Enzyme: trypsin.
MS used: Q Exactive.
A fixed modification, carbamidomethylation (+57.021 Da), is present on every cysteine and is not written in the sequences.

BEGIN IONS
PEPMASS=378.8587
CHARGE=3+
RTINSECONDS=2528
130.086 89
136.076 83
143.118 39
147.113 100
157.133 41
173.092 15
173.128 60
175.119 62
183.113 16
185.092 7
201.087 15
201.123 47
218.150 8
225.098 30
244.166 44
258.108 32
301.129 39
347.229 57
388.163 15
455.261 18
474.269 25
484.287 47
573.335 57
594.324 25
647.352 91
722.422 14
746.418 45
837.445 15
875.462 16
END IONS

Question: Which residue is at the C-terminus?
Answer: Lysine, K.

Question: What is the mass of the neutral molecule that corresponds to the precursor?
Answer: The calculation (m/z − 1.00728) × 3 returns 1133.554 Da.

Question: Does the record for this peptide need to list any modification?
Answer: No, none to report.

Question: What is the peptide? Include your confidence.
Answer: MGAEVYHSLK (prob. 99%)

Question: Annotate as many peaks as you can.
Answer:
147.113 → y(1)
347.229 → y(3)
484.287 → y(4)
647.352 → y(5)
746.418 → y(6)
875.462 → y(7)
130.086 → y(1)-NH3
173.092 → internal-AE-CO
173.128 → internal-SL-CO
183.113 → internal-SL-H2O
201.087 → internal-AE
201.123 → internal-SL
225.098 → internal-HS
258.108 → internal-GAE
301.129 → internal-YH
388.163 → internal-YHS
136.076 → imm(Y)

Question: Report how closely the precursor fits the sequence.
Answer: Expected m/z 378.8586; deviation +0.3 ppm.

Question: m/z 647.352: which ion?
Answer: The ion y(5) accounts for m/z 647.352: the last 5 residues (YHSLK), charge 1+.

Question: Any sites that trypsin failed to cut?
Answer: No, none.

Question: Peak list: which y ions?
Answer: y1, y3, y4, y5, y6 and y7.